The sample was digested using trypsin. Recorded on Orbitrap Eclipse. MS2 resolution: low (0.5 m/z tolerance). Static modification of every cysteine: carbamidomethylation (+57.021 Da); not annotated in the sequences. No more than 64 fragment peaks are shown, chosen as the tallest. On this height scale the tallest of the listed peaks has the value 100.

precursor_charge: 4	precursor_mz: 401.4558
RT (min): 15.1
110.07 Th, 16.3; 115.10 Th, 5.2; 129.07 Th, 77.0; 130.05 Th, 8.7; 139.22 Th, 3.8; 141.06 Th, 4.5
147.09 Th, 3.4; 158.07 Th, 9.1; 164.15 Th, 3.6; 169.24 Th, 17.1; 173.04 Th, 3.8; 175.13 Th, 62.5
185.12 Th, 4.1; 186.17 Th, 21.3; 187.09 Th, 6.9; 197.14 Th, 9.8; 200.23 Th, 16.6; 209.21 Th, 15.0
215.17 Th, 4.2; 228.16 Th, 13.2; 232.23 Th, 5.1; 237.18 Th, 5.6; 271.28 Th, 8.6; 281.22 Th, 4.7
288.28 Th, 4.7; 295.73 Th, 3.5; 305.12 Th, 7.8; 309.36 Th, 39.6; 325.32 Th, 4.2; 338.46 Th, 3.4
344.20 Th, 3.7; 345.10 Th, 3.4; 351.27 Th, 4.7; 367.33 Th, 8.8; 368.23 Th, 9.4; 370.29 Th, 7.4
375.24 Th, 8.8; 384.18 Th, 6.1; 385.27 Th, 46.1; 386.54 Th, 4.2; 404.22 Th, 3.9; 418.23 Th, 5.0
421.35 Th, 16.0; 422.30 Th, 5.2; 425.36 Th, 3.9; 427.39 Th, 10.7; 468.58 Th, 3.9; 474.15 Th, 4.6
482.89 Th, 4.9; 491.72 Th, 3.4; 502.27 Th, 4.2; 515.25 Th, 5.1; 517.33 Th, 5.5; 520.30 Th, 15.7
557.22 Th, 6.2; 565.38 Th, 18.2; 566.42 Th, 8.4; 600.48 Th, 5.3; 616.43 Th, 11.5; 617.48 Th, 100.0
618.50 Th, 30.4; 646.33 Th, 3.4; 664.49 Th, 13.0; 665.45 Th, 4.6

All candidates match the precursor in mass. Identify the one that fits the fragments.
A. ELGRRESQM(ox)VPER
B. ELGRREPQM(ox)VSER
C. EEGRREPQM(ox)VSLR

Option C, EEGRREPQM(ox)VSLR.

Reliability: 0.99
Peak labels:
mz,ion
158.07,y1-NH3
175.13,y1
288.28,y2
375.24,y3 or y6²⁺
565.38,b9²⁺